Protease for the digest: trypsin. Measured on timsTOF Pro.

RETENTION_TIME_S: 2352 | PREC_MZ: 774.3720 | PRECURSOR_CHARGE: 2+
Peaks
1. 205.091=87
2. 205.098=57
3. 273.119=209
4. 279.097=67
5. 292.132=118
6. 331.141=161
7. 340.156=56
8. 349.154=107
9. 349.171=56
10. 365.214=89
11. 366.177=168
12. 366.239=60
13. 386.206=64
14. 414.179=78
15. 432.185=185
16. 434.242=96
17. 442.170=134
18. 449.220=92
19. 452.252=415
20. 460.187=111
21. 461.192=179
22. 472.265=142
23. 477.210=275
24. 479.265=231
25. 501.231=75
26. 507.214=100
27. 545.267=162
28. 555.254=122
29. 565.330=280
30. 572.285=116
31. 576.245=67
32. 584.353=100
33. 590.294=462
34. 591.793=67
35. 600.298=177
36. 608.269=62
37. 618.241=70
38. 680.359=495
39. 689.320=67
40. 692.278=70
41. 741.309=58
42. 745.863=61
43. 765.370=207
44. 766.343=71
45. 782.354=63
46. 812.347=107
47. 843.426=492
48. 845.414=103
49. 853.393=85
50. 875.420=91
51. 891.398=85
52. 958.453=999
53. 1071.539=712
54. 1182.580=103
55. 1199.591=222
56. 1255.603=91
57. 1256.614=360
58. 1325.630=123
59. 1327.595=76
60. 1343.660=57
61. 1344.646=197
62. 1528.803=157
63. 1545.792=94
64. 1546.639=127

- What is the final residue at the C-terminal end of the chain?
  The residue is lysine (K).

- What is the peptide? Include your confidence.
  GFSGQIDYDLSFAK
Est. probability: 0.99

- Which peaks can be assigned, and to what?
  205.098 = b2+, 273.119 = internal-SGQ, 279.097 = internal-DY, 292.132 = b3+, 331.141 = b4-H2O+, 349.154 = b4+, 365.214 = y3+, 386.206 = internal-SGQI, 434.242 = y4-H2O+, 452.252 = y4+, 460.187 = b5-NH3+, 477.210 = b5+, 565.330 = y5+, 572.285 = b6-H2O+, 590.294 = b6+, 591.793 = y10-NH3++, 600.298 = y10++, 680.359 = y6+, 745.863 = y13++, 765.370 = prec-H2O++, 843.426 = y7+, 958.453 = y8+, 1071.539 = y9+, 1182.580 = y10-NH3+, 1199.591 = y10+, 1256.614 = y11+, 1325.630 = y12-H2O+, 1343.660 = y12+

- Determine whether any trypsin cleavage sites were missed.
  No, none.

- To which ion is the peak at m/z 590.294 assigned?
  Identity of m/z 590.294: b6+ - the first 6 residues (GFSGQI), charge 1+.

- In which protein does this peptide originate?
  TonB-dependent receptor (CCNA_01042, A0A0H3C705), residues 301 to 314.